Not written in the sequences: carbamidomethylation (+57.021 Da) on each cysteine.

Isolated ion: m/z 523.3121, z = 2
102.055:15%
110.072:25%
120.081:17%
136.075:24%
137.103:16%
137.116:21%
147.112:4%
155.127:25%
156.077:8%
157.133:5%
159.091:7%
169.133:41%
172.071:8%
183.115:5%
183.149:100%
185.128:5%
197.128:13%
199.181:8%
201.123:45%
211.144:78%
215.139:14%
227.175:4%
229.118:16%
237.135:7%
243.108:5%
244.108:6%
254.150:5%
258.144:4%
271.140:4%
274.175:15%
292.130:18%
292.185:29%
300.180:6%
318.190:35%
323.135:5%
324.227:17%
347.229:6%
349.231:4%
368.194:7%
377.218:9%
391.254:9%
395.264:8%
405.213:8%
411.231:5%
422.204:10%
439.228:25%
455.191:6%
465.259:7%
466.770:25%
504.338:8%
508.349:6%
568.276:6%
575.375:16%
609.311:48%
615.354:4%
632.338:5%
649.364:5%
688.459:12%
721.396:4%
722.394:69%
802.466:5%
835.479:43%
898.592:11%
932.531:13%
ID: LPLISGFYK(+8), probability 0.99
Protein match: DNA-dependent protein kinase catalytic subunit (PRKDC, P78527); Position in protein: 660-668; Protein's organism: Homo sapiens; Observed mass: 1044.610 Da
Identified fragments:
imm(F)	120.081
imm(Y)	136.075
y1-H2O	137.116
y1	155.127
a2	183.149
internal LI-CO	199.181
internal IS	201.123
b2	211.144
internal LI	227.175
internal ISG	258.144
internal SGF	292.130
y2-H2O	300.180
y2	318.190
b3	324.227
internal ISGF	405.213
internal SGFY	455.191
y3	465.259
y8++	466.770
y5	609.311
internal PLISGF	615.354
y6	722.394
y7	835.479
y8	932.531

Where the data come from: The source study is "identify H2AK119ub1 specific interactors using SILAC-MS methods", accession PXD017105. Sample origin: Homo sapiens. The protease here was trypsin. Instrument and fragmentation method: Q Exactive, HCD.